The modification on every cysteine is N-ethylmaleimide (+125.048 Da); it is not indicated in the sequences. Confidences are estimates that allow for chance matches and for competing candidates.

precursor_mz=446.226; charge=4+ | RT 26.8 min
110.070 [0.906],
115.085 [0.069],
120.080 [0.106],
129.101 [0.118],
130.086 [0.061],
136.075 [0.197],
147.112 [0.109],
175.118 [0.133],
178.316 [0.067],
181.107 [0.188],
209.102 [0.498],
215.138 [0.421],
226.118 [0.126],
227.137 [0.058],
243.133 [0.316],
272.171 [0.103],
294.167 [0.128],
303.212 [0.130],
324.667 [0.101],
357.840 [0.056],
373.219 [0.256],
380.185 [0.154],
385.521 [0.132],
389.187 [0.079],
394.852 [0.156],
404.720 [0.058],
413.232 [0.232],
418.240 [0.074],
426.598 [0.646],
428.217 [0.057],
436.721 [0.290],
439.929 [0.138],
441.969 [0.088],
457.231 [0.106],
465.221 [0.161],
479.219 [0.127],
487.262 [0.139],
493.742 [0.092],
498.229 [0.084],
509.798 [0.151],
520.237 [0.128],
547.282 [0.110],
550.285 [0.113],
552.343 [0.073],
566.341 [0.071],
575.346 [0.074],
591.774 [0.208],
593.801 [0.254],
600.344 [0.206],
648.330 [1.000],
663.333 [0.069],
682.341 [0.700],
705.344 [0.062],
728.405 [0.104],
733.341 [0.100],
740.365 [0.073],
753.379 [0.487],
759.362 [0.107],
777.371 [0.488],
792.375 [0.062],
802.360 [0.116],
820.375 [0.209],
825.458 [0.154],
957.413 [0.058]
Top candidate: RHYFESHPQINPTR (99%)
Modifications: none
Bond coverage: 10 of 13
Measured neutral mass: 1780.875 Da
Assignments:
m/z 110.070: imm. H
m/z 120.080: imm. F
m/z 136.075: imm. Y
m/z 175.118: y1
m/z 226.118: internal-PQ
m/z 294.167: b2
m/z 373.219: y3
m/z 394.852: b9(3+)
m/z 404.720: y7-NH3(2+)
m/z 413.232: y7(2+)
m/z 441.969: p-NH3(4+)
m/z 457.231: b3
m/z 479.219: b7(2+)
m/z 487.262: y4
m/z 591.774: b9(2+)
m/z 600.344: y5
m/z 663.333: y11(2+)
m/z 705.344: b11(2+)
m/z 728.405: y6
m/z 733.341: b5
m/z 792.375: a6
m/z 802.360: b6-H2O
m/z 820.375: b6
m/z 825.458: y7

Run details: The study's record names Yarrowia lipolytica and Rhodotorula toruloides. Sample details: strain: IFO0880; material: cells; method: label-free data-dependent acquisition, Orbitrap Fusion Lumos. Proteolysis was carried out with trypsin. Method used for fragmentation: HCD.